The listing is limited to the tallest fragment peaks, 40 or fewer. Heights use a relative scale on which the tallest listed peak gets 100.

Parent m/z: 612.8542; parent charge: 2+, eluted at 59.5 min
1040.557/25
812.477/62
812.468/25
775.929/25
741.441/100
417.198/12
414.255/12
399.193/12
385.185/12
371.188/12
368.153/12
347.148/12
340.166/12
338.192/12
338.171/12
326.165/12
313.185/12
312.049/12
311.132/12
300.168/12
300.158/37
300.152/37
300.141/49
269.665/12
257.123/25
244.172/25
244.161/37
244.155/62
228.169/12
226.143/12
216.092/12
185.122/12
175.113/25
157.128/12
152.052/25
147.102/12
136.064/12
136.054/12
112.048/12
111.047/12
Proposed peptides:
  LADLAQQAGLPK 0.45
Precursor neutral mass: 1223.694 Da
Matched peaks: 244.161: y2; 812.468: y8; 1040.557: y10; 300.158: b3

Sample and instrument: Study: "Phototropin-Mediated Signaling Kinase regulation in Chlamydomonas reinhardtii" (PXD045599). Sample from Chlamydomonas reinhardtii. Cell lysis, methanol-chloroform precipitation, trypsin digestion, C18 cleanup, Fe-IMAC phosphopeptide enrichment, nanoUPLC C18 separation, TripleTOF 5600, label-free. Protein cleavage by trypsin. Spectra from TripleTOF 5600.